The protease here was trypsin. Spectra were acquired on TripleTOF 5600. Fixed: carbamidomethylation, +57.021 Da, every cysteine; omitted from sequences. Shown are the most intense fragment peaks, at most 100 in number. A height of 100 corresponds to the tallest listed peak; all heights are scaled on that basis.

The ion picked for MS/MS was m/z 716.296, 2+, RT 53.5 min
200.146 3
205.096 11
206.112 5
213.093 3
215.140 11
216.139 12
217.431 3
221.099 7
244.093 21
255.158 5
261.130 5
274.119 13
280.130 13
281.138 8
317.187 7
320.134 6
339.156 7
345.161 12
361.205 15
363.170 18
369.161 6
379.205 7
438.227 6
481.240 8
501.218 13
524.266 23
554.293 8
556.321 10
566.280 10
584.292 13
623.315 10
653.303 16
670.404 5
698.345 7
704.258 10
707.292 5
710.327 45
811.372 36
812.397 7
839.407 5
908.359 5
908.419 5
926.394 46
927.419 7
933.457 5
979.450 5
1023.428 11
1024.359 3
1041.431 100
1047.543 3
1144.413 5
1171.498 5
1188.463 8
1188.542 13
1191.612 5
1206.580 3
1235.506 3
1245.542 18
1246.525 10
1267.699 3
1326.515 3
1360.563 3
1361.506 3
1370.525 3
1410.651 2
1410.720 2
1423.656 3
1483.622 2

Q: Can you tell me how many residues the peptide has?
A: 12 residues in total.

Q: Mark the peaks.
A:
- 1041.431: y8
- 926.394: y7
- 710.327: y5
- 811.372: y6
- 524.266: y3
- 244.093: b3
- 1245.542: y10
- 653.303: y4
- 361.205: y2
- 1023.428: y8-H2O
- 205.096: int(GF)
- 704.258: b7-H2O
- 707.292: precursor-H2O(2+)
- 1360.563: y11

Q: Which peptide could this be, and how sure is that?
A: {"ADGFDDTGEYWR": 0.99}

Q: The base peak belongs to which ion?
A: At m/z 1041.431 the ion is y8, which denotes the last 8 residues (DDTGEYWR), charge 1+.

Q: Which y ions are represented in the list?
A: y2, y3, y4, y5, y6, y7, y8, y10 and y11.

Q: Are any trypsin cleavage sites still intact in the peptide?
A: No.